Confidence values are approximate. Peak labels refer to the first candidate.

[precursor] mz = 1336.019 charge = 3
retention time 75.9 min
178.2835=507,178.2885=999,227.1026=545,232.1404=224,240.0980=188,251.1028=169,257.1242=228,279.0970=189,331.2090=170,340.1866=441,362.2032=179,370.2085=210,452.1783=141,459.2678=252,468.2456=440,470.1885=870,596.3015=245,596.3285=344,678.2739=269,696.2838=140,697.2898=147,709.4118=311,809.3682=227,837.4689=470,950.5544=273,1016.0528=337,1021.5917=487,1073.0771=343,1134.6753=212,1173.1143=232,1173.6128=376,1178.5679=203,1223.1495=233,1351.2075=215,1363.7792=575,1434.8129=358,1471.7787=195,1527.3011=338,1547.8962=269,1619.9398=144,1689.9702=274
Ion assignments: 232.1404 = y2; 331.2090 = y3; 459.2678 = y4; 596.3285 = y5; 709.4118 = y6; 837.4689 = y7; 950.5544 = y8; 1021.5917 = y9; 1134.6753 = y10; 1363.7792 = y12; 1434.8129 = y13; 1547.8962 = y14; 1689.9702 = y16; 1016.0528 = y19(2+); 1073.0771 = y20(2+); 1173.1143 = y22(2+); 470.1885 = b5; 696.2838 = b7; 809.3682 = b8; 1178.5679 = b11; 452.1783 = b5-H2O; 678.2739 = b7-H2O; 227.1026 = int(PE); 257.1242 = int(QQ); 340.1866 = int(PEI); 370.2085 = int(IQQ); 468.2456 = int(PEIQ); 596.3015 = int(PEIQQ); 1173.6128 = y22(2+) M+1
Putative peptide: [Gln->pyro-Glu]-QAADTPEIQQLQQQVAENPEDAALATQLALQLHQVGR [almost certain]
Modifications: cyclisation to pyroglutamate on the N-terminus
Calculated mass: 4005.0192 Da
Cleavages seen: 20 of 36
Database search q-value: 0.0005
Protein match: Chaperedoxin (cnoX, P77395)
Position in protein: 195-231
Species: Escherichia coli

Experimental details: organism=Escherichia coli. Sample details: run type: fraction series; strain: K12; material: affinity pull-down eluate from cell lysate; genotype: SPA-tagged yacL; treatment: anti-FLAG pull-down, bait YacL; extract: sulfo-SDA crosslinked tryptic peptides, peptide size exclusion fraction; fraction: SEC fraction 06. Digestion protease: trypsin. MS/MS acquired on Orbitrap Fusion Lumos.